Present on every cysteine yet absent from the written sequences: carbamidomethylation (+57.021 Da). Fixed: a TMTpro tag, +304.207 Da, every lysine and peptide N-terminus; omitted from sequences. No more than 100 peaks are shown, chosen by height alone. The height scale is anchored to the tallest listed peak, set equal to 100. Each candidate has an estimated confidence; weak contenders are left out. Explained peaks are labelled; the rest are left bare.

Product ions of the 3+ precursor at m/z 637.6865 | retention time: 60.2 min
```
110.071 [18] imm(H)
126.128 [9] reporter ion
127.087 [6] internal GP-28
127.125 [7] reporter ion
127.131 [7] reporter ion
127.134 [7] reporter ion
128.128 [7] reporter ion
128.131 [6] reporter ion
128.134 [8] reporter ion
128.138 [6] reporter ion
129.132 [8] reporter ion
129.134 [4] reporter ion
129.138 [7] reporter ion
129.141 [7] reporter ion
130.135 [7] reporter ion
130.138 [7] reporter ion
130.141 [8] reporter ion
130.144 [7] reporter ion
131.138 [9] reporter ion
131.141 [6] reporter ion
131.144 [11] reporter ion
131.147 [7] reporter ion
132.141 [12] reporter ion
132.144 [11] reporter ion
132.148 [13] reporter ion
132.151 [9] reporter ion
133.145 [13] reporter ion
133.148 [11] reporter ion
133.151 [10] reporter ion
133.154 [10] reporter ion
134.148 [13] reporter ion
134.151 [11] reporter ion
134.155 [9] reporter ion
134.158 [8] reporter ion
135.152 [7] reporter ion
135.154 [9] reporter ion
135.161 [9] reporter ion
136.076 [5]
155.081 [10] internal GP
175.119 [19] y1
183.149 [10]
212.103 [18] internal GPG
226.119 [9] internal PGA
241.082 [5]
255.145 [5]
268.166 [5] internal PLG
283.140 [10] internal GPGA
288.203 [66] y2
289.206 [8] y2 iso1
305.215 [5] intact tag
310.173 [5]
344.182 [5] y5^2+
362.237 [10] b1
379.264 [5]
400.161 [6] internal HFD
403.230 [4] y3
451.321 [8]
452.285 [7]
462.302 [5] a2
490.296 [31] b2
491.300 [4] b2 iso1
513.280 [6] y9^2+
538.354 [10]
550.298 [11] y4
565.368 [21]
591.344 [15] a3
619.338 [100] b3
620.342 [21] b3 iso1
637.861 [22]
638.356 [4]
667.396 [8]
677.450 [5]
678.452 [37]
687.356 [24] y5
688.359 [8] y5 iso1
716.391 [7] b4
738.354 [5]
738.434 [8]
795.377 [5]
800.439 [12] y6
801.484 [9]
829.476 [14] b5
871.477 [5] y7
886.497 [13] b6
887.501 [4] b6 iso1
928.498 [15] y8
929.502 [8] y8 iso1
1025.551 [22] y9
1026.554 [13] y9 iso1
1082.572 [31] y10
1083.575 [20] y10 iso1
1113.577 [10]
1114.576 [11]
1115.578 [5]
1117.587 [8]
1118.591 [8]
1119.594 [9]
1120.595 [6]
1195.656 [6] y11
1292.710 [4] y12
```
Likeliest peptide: GQEPLGPGALHFDLR
Confidence: 0.99
Not ruled out: -
Modifications: only the fixed ones | Theoretical neutral mass: 1910.0335 Da | Precursor mass error: +2.2 ppm | Explained intensity: 79% | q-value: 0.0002 | Source protein: Ribosome quality control complex subunit TCF25 (TCF25, Q9BQ70) | Observed mass: 1910.038 Da

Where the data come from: Sampled organism(s): Homo sapiens. Sample details: material: cells. The proteins had been digested by trypsin. MS2 fragmentation method: HCD.